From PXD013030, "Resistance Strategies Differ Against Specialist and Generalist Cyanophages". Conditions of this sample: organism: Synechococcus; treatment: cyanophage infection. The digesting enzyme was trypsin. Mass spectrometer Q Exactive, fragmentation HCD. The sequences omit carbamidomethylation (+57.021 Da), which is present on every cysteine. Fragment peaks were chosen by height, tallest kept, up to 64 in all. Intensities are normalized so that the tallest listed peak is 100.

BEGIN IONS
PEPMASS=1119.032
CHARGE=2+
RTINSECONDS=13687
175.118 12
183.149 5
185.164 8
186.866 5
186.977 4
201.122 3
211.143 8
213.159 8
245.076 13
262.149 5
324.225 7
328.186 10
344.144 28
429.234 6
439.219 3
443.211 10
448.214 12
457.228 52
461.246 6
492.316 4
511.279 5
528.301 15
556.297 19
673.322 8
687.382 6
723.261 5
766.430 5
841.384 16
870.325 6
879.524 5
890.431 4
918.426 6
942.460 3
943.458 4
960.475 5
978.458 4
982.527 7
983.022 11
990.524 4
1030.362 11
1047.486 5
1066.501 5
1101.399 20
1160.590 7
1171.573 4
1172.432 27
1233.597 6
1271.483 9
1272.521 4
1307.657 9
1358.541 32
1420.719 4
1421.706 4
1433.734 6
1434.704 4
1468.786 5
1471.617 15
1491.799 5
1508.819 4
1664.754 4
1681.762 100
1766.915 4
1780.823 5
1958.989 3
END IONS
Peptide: LVDEVPILSVAACFCDGESR (99%)
Modified residues: only the fixed ones
Molecular formula: C95H153N25O33S2
Theoretical neutral mass: 2236.0504 Da
Share of listed intensity explained: 74%
Backbone bonds with an ion: 14 of 19
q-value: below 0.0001
Order not fixed by the main ion series: L1-V2, P6-I7, S9-V10, C15-D16, G17-E18
Fragment ions:
175.12 → y1
183.15 → int PI-CO
185.16 → a2
201.12 → int LS
211.14 → int PI
213.16 → b2
245.08 → int DE
262.15 → y2
324.23 → int PIL
328.19 → b3
344.14 → int VDE
429.23 → a4
439.22 → b4-H2O
443.21 → int VDEV
448.21 → y4
457.23 → b4
528.30 → a5
556.30 → b5
723.26 → y6
766.43 → b7
841.38 → y15^2
870.33 → y7
879.52 → b8
1030.36 → y8
1101.40 → y9
1172.43 → y10
1358.54 → y12
1471.62 → y13
1664.75 → y15-NH3
1681.76 → y15
1780.82 → y16